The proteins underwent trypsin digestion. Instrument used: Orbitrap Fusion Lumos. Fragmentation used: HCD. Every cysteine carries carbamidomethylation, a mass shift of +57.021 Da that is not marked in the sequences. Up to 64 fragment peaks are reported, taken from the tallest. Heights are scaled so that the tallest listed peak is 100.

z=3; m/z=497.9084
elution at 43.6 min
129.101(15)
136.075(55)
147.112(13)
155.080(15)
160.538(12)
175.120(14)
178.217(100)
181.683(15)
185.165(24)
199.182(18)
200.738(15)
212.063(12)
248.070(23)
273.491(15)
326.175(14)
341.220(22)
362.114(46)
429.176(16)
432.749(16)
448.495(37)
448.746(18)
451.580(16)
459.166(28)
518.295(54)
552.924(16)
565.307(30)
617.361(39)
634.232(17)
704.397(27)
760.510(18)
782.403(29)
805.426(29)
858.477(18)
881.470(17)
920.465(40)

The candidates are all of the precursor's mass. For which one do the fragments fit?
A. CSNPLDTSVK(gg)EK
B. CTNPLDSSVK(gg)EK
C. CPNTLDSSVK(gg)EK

Option A: CSNPLDTSVK(gg)EK.

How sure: very high
Fragment ions:
129.101	y1-H2O
147.112	y1
248.070	b2
326.175	internal PLD
362.114	b3
459.166	b4
518.295	y3
617.361	y4
704.397	y5
920.465	y7